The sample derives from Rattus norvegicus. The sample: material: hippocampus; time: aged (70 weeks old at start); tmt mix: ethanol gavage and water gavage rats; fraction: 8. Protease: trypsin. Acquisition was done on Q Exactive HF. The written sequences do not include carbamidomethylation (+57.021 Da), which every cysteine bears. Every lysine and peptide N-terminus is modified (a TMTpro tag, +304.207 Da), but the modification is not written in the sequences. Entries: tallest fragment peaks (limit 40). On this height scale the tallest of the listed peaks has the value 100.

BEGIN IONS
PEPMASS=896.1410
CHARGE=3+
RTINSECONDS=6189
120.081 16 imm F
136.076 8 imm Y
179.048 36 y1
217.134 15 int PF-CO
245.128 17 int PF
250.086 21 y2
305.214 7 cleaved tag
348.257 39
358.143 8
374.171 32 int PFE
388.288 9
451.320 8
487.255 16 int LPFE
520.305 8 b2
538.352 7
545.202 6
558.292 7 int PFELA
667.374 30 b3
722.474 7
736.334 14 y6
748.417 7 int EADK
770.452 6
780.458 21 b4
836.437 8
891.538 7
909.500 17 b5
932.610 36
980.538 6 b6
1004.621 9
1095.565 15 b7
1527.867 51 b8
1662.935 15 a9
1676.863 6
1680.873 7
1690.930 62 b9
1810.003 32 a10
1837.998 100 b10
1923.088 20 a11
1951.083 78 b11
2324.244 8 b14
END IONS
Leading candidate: TNFIEADKYFLPFELAC (firm)
Modifications: only the fixed ones
Monoisotopic mass: 2685.4010 Da
Matched intensity: 80%
Measured neutral mass: 2685.401 Da
Specificity: one end was not made by the enzyme
Residues whose order the peaks leave open: T1-N2, P12-E14